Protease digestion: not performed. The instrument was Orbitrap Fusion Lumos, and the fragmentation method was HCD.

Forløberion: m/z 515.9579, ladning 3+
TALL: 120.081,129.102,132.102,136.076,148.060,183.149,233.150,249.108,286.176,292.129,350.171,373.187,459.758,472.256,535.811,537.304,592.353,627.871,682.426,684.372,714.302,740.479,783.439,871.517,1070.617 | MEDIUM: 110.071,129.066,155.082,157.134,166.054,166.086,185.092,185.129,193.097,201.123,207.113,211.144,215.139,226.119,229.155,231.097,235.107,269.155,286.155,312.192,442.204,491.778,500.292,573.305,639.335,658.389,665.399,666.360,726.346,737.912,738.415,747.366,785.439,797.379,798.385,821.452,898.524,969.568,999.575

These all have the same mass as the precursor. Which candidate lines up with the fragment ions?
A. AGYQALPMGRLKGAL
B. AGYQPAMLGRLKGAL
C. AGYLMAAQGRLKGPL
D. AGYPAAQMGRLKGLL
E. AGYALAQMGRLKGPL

E - AGYALAQMGRLKGPL.

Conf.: firm, 99%
Ion assignments: b2 (129.066), y1 (132.102), immonium Y (136.076), y2-H2O (211.144), y2 (229.155), y3 (286.176), b3 (292.129), y9-NH3++ (491.778), y9++ (500.292), y10++ (535.811), y11++ (592.353), y12++ (627.871), y14++ (737.912), y14++ M+1 (738.415), y7 (740.479), y8 (871.517), y9 (999.575), y10 (1070.617)